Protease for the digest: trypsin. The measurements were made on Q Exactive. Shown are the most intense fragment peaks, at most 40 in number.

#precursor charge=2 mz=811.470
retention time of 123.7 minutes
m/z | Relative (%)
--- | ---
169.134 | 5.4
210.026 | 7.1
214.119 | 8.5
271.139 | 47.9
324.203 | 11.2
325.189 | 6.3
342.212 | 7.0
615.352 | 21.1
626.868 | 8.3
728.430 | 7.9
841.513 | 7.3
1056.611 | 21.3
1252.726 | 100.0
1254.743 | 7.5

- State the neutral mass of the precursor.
  The expression (m/z − 1.00728) × 2 evaluates to 1620.925 Da.

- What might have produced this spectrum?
  VNGVPVSQILPETLR
P(correct): 99%
Other contenders: none

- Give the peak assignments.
  214.119 b2; 271.139 b3; 615.352 y5; 626.868 y11++; 728.430 y6; 841.513 y7; 1056.611 y9; 1252.726 y11

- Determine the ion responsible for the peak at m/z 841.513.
  The identity of the m/z 841.513 peak is y7: the last 7 residues (ILPETLR), charge 1+.

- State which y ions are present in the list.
  y5, y6, y7, y9 and y11.

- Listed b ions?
  b2 and b3.

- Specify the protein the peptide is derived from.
  40S ribosomal protein S16, putative (Tc00.1047053503899.20, Q4DEK4, Trypanosoma cruzi), residues 37 to 51 (not unique: other genes encoding it, 1).